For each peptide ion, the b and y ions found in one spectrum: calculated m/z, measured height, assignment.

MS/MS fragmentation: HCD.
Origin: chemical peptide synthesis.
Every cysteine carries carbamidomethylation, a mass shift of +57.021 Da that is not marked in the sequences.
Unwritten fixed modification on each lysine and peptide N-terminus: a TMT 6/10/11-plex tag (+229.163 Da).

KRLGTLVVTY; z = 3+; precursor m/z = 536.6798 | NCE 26
-----
182.081:0.23 (y1)
283.129:0.33 (y2)
382.197:0.01 (y3)
564.387:0.09 (b6++)
613.921:0.57 (b7++)
663.455:1.00 (b8++)
713.979:0.43 (b9++)
-----

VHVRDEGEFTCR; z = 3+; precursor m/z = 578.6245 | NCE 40
-----
175.119:1.00 (y1)
233.652:0.11 (b2++)
283.187:0.02 (b3++)
329.239:0.23 (b1)
335.150:0.08 (y2)
361.237:0.06 (b4++)
418.751:0.17 (b5++)
436.197:0.08 (y3)
466.298:0.45 (b2)
483.272:0.03 (b6++)
511.783:0.03 (b7++)
565.366:0.06 (b3)
576.304:0.31 (b8++)
583.266:0.16 (y4)
634.788:0.04 (y10++)
649.838:0.11 (b9++)
700.362:0.03 (b10++)
703.318:0.11 (y11++)
712.308:0.03 (y5)
769.330:0.27 (y6)
780.377:0.06 (b11++)
898.372:0.16 (y7)
1013.399:0.15 (y8)
1151.601:0.05 (b8)
-----

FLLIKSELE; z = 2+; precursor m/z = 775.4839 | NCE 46
-----
148.060:0.02 (y1)
377.239:1.00 (b1)
490.323:0.84 (b2)
537.378:0.04 (b5++)
580.894:0.02 (b6++)
603.407:0.53 (b3)
645.415:0.02 (b7++)
716.491:0.12 (b4)
834.477:0.07 (y5)
947.561:0.03 (y6)
1060.645:0.02 (y7)
-----

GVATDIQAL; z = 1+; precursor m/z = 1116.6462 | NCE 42
-----
132.102:0.02 (y1)
287.192:0.64 (b1)
386.260:0.58 (b2)
457.297:0.32 (b3)
558.345:0.14 (b4)
673.372:1.00 (b5)
786.456:0.05 (b6)
914.514:0.03 (b7)
-----